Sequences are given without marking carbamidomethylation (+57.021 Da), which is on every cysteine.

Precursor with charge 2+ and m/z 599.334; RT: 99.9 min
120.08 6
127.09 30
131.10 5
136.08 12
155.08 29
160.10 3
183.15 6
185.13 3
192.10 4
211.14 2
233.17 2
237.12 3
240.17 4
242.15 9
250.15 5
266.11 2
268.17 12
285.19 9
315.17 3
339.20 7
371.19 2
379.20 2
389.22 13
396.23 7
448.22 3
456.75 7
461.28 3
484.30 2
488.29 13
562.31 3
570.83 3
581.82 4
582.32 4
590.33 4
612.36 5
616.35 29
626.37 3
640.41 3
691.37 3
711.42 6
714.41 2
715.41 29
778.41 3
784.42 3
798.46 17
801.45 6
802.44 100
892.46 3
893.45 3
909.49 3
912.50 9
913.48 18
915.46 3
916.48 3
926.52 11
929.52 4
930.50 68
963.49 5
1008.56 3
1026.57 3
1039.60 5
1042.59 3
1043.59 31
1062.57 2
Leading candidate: GPLQSVQVFGR[+10.0083] (confidence 0.99)
Mods: a heavy SILAC label on R11
Matched intensity: 75%
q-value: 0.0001
Protein: Small ribosomal subunit protein uS9 (RPS16, P62249)
Location: 5-15
Species: Homo sapiens
Order taken from the database: none
Fragment matches:
120.08 6 imm(F)
127.09 30 a2
131.10 5 n/a
136.08 12 n/a
155.08 29 b2
160.10 3 n/a
183.15 6 int(PL-CO)
185.13 3 y1
192.10 4 n/a
211.14 2 int(PL)
233.17 2 n/a
237.12 3 n/a
240.17 4 a3
242.15 9 y2
250.15 5 b3-H2O
266.11 2 n/a
268.17 12 b3
285.19 9 n/a
315.17 3 int(QSV)
339.20 7 int(PLQ)
371.19 2 n/a
379.20 2 b4-NH3
389.22 13 y3
396.23 7 b4
448.22 3 n/a
456.75 7 y8-H2O(2+)
461.28 3 n/a
484.30 2 n/a
488.29 13 y4
562.31 3 y10-NH3(2+)
570.83 3 y10(2+)
581.82 4 n/a
582.32 4 b6
590.33 4 precursor-H2O(2+)
612.36 5 n/a
616.35 29 y5
626.37 3 n/a
640.41 3 n/a
691.37 3 n/a
711.42 6 n/a
714.41 2 n/a
715.41 29 y6
778.41 3 n/a
784.42 3 n/a
798.46 17 n/a
801.45 6 n/a
802.44 100 y7
892.46 3 n/a
893.45 3 n/a
909.49 3 n/a
912.50 9 y8-H2O
913.48 18 y8-NH3
915.46 3 n/a
916.48 3 n/a
926.52 11 n/a
929.52 4 n/a
930.50 68 y8
963.49 5 n/a
1008.56 3 n/a
1026.57 3 y9-NH3
1039.60 5 n/a
1042.59 3 n/a
1043.59 31 y9
1062.57 2 n/a

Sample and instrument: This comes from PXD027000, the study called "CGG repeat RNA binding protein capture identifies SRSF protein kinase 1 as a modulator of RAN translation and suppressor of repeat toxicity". Sample species: Homo sapiens. Triplex SILAC HEK293T, PP7-tagged RNA baits captured with PCP-3xFLAG on M2 FLAG beads; on-bead DTT reduction and trypsin digestion; 50 cm PepMap C18 nano-LC, 180 min gradient; Orbitrap Fusion. The sample: strain: HEK293T; material: cells; extract: FLAG pull-down of PP7-tagged RNA. Digestion enzyme: trypsin. Instrument = Orbitrap Fusion; fragmentation = HCD.